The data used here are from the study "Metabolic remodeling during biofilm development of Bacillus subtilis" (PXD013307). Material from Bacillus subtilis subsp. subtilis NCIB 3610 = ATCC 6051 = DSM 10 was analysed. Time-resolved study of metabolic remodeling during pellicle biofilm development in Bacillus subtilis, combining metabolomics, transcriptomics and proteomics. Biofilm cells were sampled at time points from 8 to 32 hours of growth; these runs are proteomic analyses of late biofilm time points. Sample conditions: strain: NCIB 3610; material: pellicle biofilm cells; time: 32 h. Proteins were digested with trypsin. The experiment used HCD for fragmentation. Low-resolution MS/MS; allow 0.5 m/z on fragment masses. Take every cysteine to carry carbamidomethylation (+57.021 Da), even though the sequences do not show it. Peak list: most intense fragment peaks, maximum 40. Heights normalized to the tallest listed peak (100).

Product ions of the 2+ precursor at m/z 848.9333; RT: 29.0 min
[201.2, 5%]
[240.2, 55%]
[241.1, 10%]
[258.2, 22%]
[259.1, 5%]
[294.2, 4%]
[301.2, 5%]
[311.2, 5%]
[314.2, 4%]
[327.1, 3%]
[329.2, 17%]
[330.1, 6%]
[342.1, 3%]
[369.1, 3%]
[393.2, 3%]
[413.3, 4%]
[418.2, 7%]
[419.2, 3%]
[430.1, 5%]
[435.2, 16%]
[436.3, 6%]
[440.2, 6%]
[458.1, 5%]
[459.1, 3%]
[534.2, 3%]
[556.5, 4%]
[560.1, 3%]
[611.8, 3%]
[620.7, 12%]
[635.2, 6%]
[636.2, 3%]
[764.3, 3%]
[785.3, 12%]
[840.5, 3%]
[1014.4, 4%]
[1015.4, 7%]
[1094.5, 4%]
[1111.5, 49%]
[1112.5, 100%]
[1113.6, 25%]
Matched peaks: 435.2 [y3 +PYR] | 534.2 [y4 +V] | 635.2 [y5 +T] | 764.3 [y6 +E] | 1014.4 [y8 +SY] | 1111.5 [y9 +P] | 620.7 [y10++ +K] | 258.2 [b3 +GSL] | 329.2 [b4 +A] | 458.1 [b5 +E] | 418.2 [y3-NH3] | 1094.5 [y9-NH3] | 240.2 [b3-H2O] | 311.2 [b4-H2O] | 440.2 [b5-H2O] | 301.2 [a4] | 430.1 [a5] | 436.3 [y3 13C]
Interpretation: GSLAEKPSYETVPYR - confident, 99%
Modifications: none
Theoretical neutral mass: 1695.8468 Da
Error: +3.1 ppm
Cleavages seen: 9 of 14
Protein: AB hydrolase superfamily protein YfhM (yfhM, O31581)
Neutral mass: 1695.852 Da